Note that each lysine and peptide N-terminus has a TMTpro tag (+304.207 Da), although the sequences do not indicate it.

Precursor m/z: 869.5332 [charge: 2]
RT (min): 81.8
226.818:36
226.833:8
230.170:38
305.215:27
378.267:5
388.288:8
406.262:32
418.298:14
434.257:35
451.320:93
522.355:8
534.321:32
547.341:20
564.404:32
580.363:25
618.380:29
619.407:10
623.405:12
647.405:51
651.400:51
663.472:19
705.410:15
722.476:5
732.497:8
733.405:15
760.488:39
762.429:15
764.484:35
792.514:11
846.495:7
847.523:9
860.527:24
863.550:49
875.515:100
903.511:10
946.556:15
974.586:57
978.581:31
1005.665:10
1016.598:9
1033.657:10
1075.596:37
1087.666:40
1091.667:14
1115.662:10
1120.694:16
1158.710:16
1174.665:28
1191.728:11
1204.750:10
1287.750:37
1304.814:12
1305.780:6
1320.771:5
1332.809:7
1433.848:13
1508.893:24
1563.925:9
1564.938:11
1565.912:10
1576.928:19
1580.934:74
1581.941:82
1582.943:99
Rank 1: ELASGLAEVIK (confidence 99%)
Modified residues: only the fixed ones
Theoretical neutral mass: 1737.0533 Da
Error: -0.9 ppm
Backbone bonds with an ion: 10 of 10
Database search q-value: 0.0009
Residues the ladder does not order: none
Peak labels: 451.32 [y1], 564.40 [y2], 663.47 [y3], 792.51 [y4], 863.55 [y5], 1033.66 [y7], 1120.69 [y8], 1191.73 [y9], 1304.81 [y10], 434.26 [b1], 547.34 [b2], 618.38 [b3], 705.41 [b4], 762.43 [b5], 875.52 [b6], 946.56 [b7], 1075.60 [b8], 1174.67 [b9], 1287.75 [b10], 406.26 [a1], 847.52 [a6], 860.53 [precursor-H2O(2+)], 305.22 [tag ion]
Probable co-eluting peptide: TQLIDVIAEK (2+, m/z 869.53): 534.32 [b2], 580.36 [y2], 647.41 [b3], 651.40 [y3], 760.49 [b4], 764.48 [y4], 974.59 [b6], 978.58 [y6], 1087.67 [b7], 1091.67 [y7], 1158.71 [b8], 1204.75 [y8], 1332.81 [y9]

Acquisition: Cleaved with trypsin. The measurements were made on Orbitrap Fusion Lumos.